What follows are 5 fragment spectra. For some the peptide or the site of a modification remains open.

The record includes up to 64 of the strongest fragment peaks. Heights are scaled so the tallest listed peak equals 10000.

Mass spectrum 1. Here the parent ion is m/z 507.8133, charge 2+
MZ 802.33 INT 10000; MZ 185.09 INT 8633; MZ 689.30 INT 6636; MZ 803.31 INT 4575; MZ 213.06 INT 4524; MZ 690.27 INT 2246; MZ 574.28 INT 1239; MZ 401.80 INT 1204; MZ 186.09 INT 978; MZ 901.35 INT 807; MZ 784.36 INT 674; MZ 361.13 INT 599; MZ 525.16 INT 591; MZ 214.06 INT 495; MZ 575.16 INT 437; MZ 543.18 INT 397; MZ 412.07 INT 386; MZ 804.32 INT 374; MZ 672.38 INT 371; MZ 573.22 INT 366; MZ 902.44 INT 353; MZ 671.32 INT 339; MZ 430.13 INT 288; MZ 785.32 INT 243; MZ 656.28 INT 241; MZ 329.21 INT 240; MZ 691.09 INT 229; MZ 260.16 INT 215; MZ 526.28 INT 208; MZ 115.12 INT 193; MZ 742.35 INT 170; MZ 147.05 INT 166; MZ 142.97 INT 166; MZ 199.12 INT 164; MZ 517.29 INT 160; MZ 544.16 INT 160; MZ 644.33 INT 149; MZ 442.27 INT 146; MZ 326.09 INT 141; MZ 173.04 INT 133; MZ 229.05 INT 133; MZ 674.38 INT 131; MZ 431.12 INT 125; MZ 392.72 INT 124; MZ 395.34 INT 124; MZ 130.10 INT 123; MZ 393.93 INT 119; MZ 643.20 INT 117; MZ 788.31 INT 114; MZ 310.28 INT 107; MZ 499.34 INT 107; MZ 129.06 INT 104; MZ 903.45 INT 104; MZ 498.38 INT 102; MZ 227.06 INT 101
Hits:
1. VLLDGKEIK [confident]
Order not fixed by the main ion series: V1-L2, G5-E7, I8-K9
Fragment annotation:
mz,ion
185.09,a2
213.06,b2
260.16,y2
401.80,y7++
574.28,y5
575.16,y5 iso1
671.32,y6-H2O
672.38,y6-NH3
689.30,y6
690.27,y6 iso1
784.36,y7-H2O
802.33,y7
803.31,y7 iso1

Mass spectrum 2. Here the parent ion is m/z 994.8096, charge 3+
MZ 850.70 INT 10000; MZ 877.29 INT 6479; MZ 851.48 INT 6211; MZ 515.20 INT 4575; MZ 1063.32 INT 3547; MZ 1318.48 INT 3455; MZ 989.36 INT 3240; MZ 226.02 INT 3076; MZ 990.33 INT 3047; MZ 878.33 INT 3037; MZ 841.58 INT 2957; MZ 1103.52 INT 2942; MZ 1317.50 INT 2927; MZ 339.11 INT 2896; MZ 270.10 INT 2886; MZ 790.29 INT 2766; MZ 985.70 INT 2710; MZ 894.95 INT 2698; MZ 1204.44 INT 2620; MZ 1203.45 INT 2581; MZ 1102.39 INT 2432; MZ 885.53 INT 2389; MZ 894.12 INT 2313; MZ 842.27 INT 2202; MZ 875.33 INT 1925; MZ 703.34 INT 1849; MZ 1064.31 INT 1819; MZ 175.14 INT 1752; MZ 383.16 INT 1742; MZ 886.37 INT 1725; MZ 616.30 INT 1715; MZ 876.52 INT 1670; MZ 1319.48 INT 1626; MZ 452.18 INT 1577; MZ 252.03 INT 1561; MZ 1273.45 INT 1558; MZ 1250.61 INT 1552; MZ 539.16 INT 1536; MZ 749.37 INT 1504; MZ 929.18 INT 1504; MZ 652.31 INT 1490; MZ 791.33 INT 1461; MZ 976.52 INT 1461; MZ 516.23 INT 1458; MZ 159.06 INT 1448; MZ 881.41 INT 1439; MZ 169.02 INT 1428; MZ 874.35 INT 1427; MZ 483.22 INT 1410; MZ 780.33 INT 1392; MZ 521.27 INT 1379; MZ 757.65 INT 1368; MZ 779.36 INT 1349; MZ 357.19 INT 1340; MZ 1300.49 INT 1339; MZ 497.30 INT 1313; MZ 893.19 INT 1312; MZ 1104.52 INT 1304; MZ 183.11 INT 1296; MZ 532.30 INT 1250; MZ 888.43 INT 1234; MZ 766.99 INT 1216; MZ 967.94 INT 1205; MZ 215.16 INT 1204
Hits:
1. GSPQILYQFYHEDMPLWSSSTPSVGR [fairly confident]
Order not fixed by the main ion series: G1-I5, L6-Y10, H11-M14, P15-L16, P22-G25
Fragment annotation:
mz,ion
159.06,imm. W
175.14,y1
483.22,b5
515.20,y5
516.23,y5 iso1
532.30,y10++
616.30,y6
703.34,y7
790.29,y8
791.33,y8 iso1
877.29,y9
878.33,y9 iso1
893.19,y16++
894.95,b15-H2O++
1063.32,y10
1064.31,y10 iso1
1250.61,y21++
1273.45,y12
1317.50,b11-NH3 or b23-H2O++

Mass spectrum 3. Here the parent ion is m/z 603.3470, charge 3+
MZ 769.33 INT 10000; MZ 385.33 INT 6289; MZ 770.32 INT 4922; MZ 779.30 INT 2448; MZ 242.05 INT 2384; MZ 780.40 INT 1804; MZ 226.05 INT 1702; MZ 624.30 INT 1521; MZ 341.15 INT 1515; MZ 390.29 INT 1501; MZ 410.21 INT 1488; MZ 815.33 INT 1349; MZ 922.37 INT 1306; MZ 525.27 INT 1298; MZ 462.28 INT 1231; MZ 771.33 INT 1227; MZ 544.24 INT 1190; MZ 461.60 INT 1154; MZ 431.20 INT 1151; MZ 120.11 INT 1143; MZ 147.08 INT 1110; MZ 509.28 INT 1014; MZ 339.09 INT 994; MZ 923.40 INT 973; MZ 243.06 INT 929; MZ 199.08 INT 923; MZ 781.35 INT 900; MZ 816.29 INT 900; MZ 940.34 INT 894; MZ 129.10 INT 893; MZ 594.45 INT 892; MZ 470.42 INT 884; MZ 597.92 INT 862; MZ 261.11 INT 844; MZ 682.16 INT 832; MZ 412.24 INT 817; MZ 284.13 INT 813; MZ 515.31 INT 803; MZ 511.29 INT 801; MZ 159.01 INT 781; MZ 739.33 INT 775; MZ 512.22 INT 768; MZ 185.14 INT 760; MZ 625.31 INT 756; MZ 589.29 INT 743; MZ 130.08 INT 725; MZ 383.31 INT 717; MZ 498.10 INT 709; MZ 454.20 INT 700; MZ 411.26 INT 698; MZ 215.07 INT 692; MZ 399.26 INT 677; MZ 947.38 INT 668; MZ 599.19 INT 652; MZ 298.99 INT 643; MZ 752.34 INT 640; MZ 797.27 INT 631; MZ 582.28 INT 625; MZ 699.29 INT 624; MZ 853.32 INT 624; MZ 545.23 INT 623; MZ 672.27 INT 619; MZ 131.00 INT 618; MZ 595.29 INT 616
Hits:
1. IQVLAVDNSVPQIAVNK [confident]
Order not fixed by the main ion series: I1-Q2, A14-V15
Fragment annotation:
mz,ion
129.10,y1-H2O
147.08,y1
242.05,b2
261.11,y2
341.15,b3
385.33,y7++
431.20,y4
454.20,b4
511.29,b10-H2O++
525.27,b5
544.24,y5
624.30,b6
625.31,b6 iso1
672.27,y6
739.33,b7
752.34,y7-NH3
769.33,y7
770.32,y7 iso1
853.32,b8
940.34,b9

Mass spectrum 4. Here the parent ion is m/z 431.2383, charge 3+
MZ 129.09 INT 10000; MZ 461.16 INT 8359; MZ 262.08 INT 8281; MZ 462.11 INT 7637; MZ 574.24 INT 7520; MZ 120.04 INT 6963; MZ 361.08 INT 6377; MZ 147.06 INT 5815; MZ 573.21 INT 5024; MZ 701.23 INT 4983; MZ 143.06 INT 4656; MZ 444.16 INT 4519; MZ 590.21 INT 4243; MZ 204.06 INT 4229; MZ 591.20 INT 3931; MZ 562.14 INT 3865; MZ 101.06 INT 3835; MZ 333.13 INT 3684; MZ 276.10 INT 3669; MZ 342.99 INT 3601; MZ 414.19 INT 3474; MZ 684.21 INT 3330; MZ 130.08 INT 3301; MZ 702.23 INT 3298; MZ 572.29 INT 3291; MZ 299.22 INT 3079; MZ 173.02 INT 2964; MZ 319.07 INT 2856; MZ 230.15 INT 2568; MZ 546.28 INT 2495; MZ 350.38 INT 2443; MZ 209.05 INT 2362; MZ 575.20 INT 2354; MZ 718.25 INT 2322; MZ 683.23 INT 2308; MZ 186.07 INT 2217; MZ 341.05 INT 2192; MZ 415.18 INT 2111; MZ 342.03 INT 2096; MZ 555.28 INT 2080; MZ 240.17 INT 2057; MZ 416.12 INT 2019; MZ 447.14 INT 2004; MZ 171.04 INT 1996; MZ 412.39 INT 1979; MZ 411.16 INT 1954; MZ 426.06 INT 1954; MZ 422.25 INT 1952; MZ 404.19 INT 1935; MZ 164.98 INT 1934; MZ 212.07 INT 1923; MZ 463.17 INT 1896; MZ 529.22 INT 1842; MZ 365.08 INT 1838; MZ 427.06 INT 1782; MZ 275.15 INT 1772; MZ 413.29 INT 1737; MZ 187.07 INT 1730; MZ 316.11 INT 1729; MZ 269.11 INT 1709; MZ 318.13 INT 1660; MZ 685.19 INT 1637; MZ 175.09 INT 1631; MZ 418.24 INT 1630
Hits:
1. KFQGLQQTVDK [confident]
Order not fixed by the main ion series: K1-F2, Q7-T8
Fragment annotation:
mz,ion
101.06,a1
120.04,imm. F
147.06,y1
262.08,y2
276.10,b2
361.08,y3
404.19,b3
461.16,b4
573.21,b10++
574.24,b5
575.20,b5 iso1
590.21,y5
718.25,y6

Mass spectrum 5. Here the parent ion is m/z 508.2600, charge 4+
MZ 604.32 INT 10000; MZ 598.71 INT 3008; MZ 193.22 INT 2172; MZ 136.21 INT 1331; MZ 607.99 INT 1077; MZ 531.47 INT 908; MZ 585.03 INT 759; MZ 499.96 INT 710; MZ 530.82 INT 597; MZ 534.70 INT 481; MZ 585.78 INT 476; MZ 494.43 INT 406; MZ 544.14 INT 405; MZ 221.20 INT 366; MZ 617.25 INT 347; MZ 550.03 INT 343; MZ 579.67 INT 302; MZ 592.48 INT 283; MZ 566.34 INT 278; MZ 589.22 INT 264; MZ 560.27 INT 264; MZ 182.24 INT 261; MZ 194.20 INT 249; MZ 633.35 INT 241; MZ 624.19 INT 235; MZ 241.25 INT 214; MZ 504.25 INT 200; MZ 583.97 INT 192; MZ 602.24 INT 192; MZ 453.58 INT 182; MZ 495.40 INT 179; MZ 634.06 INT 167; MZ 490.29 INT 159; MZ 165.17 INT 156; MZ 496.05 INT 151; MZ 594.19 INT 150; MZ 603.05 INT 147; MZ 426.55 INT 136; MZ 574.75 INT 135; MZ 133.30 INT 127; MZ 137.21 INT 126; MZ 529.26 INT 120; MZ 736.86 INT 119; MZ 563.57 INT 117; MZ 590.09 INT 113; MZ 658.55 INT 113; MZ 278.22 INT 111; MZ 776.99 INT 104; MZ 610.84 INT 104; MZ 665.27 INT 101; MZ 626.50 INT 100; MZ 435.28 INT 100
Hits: not identified

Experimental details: The sample material stems from Homo sapiens. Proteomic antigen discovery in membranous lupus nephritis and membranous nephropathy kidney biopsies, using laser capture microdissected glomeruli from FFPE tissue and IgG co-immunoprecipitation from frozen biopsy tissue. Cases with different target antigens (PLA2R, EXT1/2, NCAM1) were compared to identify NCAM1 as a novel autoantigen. The proteins underwent trypsin digestion. Acquired on Orbitrap Fusion Lumos. Fragment tolerance: 0.5 m/z.